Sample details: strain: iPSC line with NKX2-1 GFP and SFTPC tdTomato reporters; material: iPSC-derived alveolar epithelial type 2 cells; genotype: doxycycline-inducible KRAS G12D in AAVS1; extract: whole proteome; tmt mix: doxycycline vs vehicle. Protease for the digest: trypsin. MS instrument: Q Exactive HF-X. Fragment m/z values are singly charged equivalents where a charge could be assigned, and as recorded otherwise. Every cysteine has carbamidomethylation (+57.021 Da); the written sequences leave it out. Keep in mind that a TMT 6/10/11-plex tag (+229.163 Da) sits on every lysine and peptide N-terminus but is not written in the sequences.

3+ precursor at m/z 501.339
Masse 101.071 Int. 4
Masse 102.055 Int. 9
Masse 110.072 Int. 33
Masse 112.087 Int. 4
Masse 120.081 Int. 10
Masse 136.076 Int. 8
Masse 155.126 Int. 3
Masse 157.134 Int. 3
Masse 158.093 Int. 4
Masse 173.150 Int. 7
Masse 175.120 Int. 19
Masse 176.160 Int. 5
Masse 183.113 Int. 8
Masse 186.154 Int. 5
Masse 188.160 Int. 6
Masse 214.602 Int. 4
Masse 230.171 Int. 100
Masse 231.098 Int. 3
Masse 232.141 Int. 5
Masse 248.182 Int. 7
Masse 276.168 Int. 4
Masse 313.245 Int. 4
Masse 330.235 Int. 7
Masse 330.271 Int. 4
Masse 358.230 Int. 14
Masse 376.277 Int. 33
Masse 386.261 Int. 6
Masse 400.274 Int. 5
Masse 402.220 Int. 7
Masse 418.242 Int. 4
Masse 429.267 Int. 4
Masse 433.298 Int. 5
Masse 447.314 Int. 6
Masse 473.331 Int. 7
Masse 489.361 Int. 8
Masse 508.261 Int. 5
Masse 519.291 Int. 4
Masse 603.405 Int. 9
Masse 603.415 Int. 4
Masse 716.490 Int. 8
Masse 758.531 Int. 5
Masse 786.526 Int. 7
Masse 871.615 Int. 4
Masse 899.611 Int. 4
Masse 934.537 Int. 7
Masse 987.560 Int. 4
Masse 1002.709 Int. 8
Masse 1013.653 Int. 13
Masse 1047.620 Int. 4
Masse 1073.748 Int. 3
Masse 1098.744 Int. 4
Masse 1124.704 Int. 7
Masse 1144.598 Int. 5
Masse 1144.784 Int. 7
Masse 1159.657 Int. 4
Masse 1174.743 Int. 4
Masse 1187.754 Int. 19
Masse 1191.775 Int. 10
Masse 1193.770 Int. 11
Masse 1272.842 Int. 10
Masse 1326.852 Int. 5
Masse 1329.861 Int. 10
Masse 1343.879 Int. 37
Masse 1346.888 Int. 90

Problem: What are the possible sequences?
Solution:
- QAKLNLK (99%)

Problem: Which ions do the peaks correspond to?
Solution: 230.171 -> cleaved tag; 376.277 -> y1; 358.230 -> b1; 1013.653 -> b5; 603.405 -> y3; 489.361 -> y2; 716.490 -> y4; 330.235 -> a1; 1144.784 -> y6; 786.526 -> b3; 758.531 -> a3; 429.267 -> b2; 871.615 -> a4; 101.071 -> Imm-Q; 899.611 -> b4; 1073.748 -> y5

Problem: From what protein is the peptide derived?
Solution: NHS-like protein 1 (NHSL1, Q5SYE7), residues 108 to 114.